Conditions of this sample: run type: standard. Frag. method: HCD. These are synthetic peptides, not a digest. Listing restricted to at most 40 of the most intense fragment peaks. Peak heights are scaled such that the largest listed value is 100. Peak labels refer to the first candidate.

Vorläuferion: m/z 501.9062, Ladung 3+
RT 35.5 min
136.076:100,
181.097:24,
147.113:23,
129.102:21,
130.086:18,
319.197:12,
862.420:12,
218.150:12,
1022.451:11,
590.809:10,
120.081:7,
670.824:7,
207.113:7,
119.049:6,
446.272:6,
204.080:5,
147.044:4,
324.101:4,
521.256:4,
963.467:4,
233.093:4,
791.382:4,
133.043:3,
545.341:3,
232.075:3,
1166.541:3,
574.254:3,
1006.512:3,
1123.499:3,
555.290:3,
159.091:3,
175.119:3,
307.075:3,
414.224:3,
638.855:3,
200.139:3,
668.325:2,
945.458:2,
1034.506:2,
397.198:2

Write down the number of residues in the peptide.
12 amino acid residues.

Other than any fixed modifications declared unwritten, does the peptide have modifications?
Yes, specifically carbamidomethylation on C2.

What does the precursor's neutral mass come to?
Taking the proton mass 1.00728 off the m/z and then multiplying by 3 gives 1502.697 Da.

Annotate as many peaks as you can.
147.113 [y1]; 218.150 [y2]; 319.197 [y3]; 521.256 [y5]; 668.325 [y6]; 555.290 [y9²⁺]; 590.809 [y10²⁺]; 670.824 [y11²⁺]; 324.101 [b2]; 129.102 [y1-H2O]; 130.086 [y1-NH3]; 200.139 [y2-H2O]; 204.080 [int C(+57.02)A-CO]; 232.075 [int C(+57.02)A]; 414.224 [int AWR]; 574.254 [int C(+57.02)AWR]; 120.081 [F immonium]; 133.043 [C(cam) immonium]; 136.076 [Y immonium]; 159.091 [W immonium]

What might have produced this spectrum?
- YC(+57.02)AWRVFSDTAK | 99%

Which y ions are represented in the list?
y1, y2, y3, y5, y6, y9, y10 and y11.

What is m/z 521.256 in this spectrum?
The ion observed at m/z 521.256 is y5. It represents the last 5 residues (SDTAK), charge 1+.

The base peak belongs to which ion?
m/z 136.076: Y immonium, the immonium ion of tyrosine.